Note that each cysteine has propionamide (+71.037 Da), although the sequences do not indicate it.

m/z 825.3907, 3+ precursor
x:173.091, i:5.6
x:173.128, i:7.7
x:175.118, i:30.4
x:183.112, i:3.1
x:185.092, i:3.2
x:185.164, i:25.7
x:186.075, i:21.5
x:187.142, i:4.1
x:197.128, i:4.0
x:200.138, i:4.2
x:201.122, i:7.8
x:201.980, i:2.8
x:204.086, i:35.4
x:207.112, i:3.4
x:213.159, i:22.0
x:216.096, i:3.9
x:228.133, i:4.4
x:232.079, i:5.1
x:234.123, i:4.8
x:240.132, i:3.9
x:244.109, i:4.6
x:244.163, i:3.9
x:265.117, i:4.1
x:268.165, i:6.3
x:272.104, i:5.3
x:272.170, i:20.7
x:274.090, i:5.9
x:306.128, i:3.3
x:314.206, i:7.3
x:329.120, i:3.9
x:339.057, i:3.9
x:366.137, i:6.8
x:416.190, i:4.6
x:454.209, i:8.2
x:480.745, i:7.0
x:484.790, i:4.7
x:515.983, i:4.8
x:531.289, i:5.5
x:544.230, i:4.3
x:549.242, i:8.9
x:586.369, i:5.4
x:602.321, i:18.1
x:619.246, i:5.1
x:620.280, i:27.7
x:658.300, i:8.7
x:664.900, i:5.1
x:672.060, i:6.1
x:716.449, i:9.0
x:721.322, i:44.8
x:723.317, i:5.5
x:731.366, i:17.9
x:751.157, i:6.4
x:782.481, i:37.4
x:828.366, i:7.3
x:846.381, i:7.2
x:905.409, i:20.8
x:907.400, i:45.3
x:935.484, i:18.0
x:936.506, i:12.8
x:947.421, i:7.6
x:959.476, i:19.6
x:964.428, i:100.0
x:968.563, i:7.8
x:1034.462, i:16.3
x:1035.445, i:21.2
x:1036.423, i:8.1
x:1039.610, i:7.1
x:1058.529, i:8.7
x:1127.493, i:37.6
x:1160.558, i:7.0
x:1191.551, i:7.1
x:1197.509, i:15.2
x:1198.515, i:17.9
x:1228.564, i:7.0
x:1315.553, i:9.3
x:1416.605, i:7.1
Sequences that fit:
  LVTSPCCIVTSTYGWTANMER, 0.99
Precursor error: +2.5 ppm | Protein match: Heat shock protein HSP 90-alpha (HSP90AA1, P07900) | Residues: 592-612 | Order taken from the database: L1-V2, S4-C7, N18-E20
Assigned peaks:
internal TA	173.09
internal VT-CO	173.13
y1	175.12
internal VT-H2O	183.11
internal SP	185.09
a2	185.16
internal VT	201.12
b2	213.16
internal GW	244.11
internal TY	265.12
internal PC	272.10
b3	314.21
internal GWTA	416.19
y7^2+	454.21
y4	549.24
y5	620.28
y11^2+	658.30
y6	721.32
b7-H2O	828.37
b7	846.38
y7	907.40
y8-NH3	947.42
b8	959.48
y8	964.43
b9	1058.53
y9	1127.49
y10	1228.56
y11	1315.55
y12	1416.61

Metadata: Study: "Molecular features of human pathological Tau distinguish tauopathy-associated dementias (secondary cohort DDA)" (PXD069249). The origin of the sample is Homo sapiens. Pathological Tau was isolated from post-mortem brain tissue of people with different tauopathies to find disease-specific molecular features. This subset compares progressive supranuclear palsy, corticobasal degeneration and Pick's disease in one brain region (Brodmann area 39). Brain homogenised, sarkosyl-insoluble fraction isolated, FASP digestion with trypsin, C18 desalting; nanoLC (120 min gradient, C18) on Q Exactive, label-free DDA with HCD. Sample conditions: material: brain tissue, Brodmann area 39; extract: sarkosyl-insoluble fraction; clinical group: progressive supranuclear palsy. enzyme=trypsin. Instrument and fragmentation method: Q Exactive HF, HCD.